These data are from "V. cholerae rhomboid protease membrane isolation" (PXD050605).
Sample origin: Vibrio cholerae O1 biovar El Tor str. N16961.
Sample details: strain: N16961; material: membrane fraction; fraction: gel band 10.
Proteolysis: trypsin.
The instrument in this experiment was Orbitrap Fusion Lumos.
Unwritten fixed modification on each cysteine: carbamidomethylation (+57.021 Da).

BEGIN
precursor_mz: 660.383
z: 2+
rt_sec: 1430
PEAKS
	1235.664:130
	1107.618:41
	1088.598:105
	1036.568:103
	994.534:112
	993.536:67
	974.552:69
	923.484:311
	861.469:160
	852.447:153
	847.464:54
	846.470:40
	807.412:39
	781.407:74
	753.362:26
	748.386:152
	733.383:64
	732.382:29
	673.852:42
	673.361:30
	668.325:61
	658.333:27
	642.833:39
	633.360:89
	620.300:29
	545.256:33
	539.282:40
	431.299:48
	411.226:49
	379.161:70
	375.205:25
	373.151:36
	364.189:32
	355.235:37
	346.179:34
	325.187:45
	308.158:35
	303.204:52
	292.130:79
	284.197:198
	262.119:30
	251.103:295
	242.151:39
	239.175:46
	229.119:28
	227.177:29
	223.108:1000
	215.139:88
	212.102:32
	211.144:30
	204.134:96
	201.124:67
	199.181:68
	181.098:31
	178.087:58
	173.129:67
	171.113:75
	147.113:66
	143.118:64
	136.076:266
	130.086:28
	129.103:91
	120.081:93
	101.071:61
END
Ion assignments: 147.113 (y1 +K); 411.226 (y3 +YT); 539.282 (y4 +Q); 668.325 (y5 +E); 781.407 (y6 +L); 852.447 (y7 +A); 923.484 (y8 +A); 1036.568 (y9 +I); 171.113 (b2 +GL); 284.197 (b3 +L); 129.103 (y1-H2O); 130.086 (y1-NH3); 143.118 (a2); 101.071 (imm Q); 136.076 (imm Y)
Sequence: GLLIAALEQYTK
Assignment confidence: 99%
Mods: none
Elemental formula: C61H102N14O18
Theoretical neutral mass: 1318.7497 Da
Matched intensity: 29%
Source protein: Transcriptional regulator, TetR family (VC_A0999, Q9KKV1)
Location: 52-63
Neutral mass: 1318.751 Da
Order not fixed by the main ion series: G1-L2, Y10-T11
Likely interfering peptide: SYISYQFNLLDSDKVGK/3 at m/z 659.67, with 204.134 (y2); 251.103 (b2); 303.204 (y3); 364.189 (b3); 431.299 (y4); 633.360 (y6); 748.386 (y7); 861.469 (y8); 974.552 (y9); 1088.598 (y10); 1235.664 (y11)